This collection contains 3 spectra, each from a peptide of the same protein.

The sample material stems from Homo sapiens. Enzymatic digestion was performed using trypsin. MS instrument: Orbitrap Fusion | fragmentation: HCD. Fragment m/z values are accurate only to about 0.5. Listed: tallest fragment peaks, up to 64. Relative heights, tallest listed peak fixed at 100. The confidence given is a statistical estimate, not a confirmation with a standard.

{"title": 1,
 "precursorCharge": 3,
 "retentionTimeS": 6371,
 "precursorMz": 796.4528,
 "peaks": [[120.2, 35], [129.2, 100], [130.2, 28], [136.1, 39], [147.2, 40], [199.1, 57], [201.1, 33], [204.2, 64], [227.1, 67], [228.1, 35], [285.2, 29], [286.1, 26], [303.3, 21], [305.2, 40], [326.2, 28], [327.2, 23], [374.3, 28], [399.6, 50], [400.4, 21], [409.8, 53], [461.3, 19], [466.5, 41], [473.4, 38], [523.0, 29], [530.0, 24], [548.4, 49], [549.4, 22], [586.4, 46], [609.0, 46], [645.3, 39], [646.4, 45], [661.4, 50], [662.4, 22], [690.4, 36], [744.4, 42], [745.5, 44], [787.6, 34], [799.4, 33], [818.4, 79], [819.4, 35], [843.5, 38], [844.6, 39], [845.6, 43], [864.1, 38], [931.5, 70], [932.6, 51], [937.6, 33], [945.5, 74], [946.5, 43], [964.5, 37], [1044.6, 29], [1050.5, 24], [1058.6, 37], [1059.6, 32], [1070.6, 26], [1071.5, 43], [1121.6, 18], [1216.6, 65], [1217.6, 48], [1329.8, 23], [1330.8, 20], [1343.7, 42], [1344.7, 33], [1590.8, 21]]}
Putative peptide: IRFSSVQLLGDLLFHISGVTGK, 99%
Peak identities:
| m/z | ion |
|---|---|
| 147.2 | y1 |
| 204.2 | y2 |
| 305.2 | y3 |
| 461.3 | y5 |
| 548.4 | y6 |
| 661.4 | y7 |
| 945.5 | y9 |
| 473.4 | y9^2 |
| 1058.6 | y10 |
| 530.0 | y10^2 |
| 586.4 | y11^2 |
| 1343.7 | y13 |
| 136.1 | b2^2 |
| 690.4 | b6 |
| 818.4 | b7 |
| 409.8 | b7^2 |
| 931.5 | b8 |
| 466.5 | b8^2 |
| 1044.6 | b9 |
| 523.0 | b9^2 |
| 1216.6 | b11 |
| 609.0 | b11^2 |
| 1329.8 | b12 |
| 864.1 | b15^2 |
| 1121.6 | b21^2 |
| 129.2 | y1-18 |
| 1050.5 | y20-18^2 |
| 120.2 | immonium F |
| 549.4 | y6 isotope |
| 662.4 | y7 isotope |
| 819.4 | b7 isotope |
| 932.6 | b8 isotope |
| 946.5 | y9 isotope |
| 1217.6 | b11 isotope |
| 1330.8 | b12 isotope |
| 1344.7 | y13 isotope |

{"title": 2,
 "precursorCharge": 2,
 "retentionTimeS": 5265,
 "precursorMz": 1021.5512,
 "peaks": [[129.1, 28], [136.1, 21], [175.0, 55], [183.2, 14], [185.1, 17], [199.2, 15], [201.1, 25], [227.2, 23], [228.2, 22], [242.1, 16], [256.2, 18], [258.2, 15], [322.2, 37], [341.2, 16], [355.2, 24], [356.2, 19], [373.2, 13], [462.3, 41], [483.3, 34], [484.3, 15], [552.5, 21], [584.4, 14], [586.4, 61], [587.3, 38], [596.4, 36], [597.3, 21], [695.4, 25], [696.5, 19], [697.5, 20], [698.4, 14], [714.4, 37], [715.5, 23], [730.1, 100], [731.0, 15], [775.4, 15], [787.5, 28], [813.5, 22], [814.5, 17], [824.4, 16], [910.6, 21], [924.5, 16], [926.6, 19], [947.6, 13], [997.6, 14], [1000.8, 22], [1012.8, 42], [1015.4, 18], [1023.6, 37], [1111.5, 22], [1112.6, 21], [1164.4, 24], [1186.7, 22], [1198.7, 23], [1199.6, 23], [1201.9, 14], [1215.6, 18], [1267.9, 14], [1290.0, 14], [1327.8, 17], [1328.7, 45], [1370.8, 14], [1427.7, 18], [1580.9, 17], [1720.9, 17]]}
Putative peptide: IIIEDLLEATRSPEVGMR, 99%
Peak identities:
| m/z | ion |
|---|---|
| 175.0 | y1 |
| 462.3 | y4 |
| 775.4 | y7 |
| 552.5 | y10^2 |
| 730.1 | y13^2 |
| 787.5 | y14^2 |
| 227.2 | b2 |
| 584.4 | b5 |
| 697.5 | b6 |
| 1111.5 | b10 |
| 1267.9 | b11 |
| 1580.9 | b14 |
| 1215.6 | y11-17 |
| 1328.7 | y12-17 |
| 322.2 | b3-18 |
| 199.2 | a2 |
| 1012.8 | parent-18^2 |

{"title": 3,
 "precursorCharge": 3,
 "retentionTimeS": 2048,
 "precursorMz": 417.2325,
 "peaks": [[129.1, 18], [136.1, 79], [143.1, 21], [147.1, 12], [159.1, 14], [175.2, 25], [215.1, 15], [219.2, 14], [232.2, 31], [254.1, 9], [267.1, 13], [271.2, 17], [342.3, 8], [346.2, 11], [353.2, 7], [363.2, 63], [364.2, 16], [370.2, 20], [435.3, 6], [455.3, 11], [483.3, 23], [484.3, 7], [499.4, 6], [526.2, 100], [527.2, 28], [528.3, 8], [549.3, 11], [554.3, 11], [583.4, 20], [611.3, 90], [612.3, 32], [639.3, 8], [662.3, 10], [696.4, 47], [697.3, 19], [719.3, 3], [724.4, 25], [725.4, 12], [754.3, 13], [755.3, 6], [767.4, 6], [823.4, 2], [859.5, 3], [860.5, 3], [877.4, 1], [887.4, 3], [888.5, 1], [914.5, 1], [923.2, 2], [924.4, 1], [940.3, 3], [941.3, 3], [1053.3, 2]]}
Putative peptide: NRVLAGLYMGR, 99%
Peak identities:
| m/z | ion |
|---|---|
| 175.2 | y1 |
| 232.2 | y2 |
| 363.2 | y3 |
| 526.2 | y4 |
| 639.3 | y5 |
| 696.4 | y6 |
| 767.4 | y7 |
| 271.2 | b2 |
| 370.2 | b3 |
| 483.3 | b4 |
| 554.3 | b5 |
| 611.3 | b6 |
| 724.4 | b7 |
| 887.4 | b8 |
| 215.1 | y2-17 |
| 346.2 | y3-17 |
| 254.1 | b2-17 |
| 353.2 | b3-17 |
| 435.3 | b8-18^2 |
| 342.3 | a3 |
| 455.3 | a4 |
| 859.5 | a8 |
| 136.1 | immonium Y |
| 364.2 | y3 isotope |
| 484.3 | b4 isotope |
| 527.2 | y4 isotope |
| 612.3 | b6 isotope |
| 697.3 | y6 isotope |
| 725.4 | b7 isotope |
| 888.5 | b8 isotope |

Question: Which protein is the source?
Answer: Stalled ribosome sensor GCN1 (GCN1, Q92616).